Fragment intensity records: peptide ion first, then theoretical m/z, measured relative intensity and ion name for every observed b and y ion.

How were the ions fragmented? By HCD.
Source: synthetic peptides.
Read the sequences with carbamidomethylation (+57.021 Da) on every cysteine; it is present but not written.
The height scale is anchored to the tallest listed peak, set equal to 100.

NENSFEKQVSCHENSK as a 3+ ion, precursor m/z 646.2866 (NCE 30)
147.113 | 16% (y1)
234.145 | 3% (y2)
244.093 | 45% (b2)
307.648 | 3% (y5^2+)
348.188 | 11% (y3)
358.136 | 6% (b3)
387.664 | 2% (y6^2+)
431.180 | 12% (y7^2+)
445.168 | 5% (b4)
477.230 | 11% (y4)
480.714 | 12% (y8^2+)
544.743 | 6% (y9^2+)
608.791 | 17% (y10^2+)
614.289 | 19% (y5)
673.312 | 14% (y11^2+)
746.846 | 27% (y12^2+)
774.320 | 14% (y6)
790.362 | 47% (y13^2+)
847.384 | 100% (y14^2+)
861.352 | 42% (y7)
895.874 | 3% (b15^2+)
911.905 | 12% (y15^2+)
960.420 | 20% (y8)
977.432 | 8% (b8)
1076.501 | 3% (b9)
1088.479 | 11% (y9)
1216.574 | 3% (y10)

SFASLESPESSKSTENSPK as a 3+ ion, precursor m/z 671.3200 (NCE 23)
235.108 | 30% (b2)
306.145 | 13% (b3)
393.177 | 6% (b4)
506.261 | 3% (b5)
635.304 | 4% (b6)
645.812 | 10% (y12^2+)
689.328 | 29% (y13^2+)
753.850 | 49% (y14^2+)
762.363 | 1% (y7)
810.392 | 29% (y15^2+)
853.908 | 57% (y16^2+)
889.426 | 100% (y17^2+)

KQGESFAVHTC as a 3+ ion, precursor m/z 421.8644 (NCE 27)
179.048 | 19% (y1)
257.161 | 3% (b2)
258.615 | 1% (y4^2+)
265.632 | 3% (b5^2+)
280.096 | 12% (y2)
294.134 | 18% (y5^2+)
314.182 | 2% (b3)
367.668 | 7% (y6^2+)
417.155 | 39% (y3)
443.225 | 16% (b4)
492.749 | 2% (b9^2+)
516.224 | 49% (y4)
530.257 | 77% (b5)
543.272 | 1% (b10^2+)
587.261 | 100% (y5)
677.325 | 33% (b6)
734.329 | 9% (y6)
748.362 | 4% (b7)
821.361 | 1% (y7)
847.431 | 2% (b8)

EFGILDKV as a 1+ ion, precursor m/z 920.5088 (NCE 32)
246.181 | 61% (y2)
277.118 | 19% (b2)
334.140 | 100% (b3)
361.208 | 52% (y3)
447.224 | 59% (b4)
474.292 | 55% (y4)
560.308 | 11% (b5)
587.376 | 6% (y5)
644.398 | 22% (y6)
675.335 | 10% (b6)
791.466 | 11% (y7)
803.430 | 12% (b7)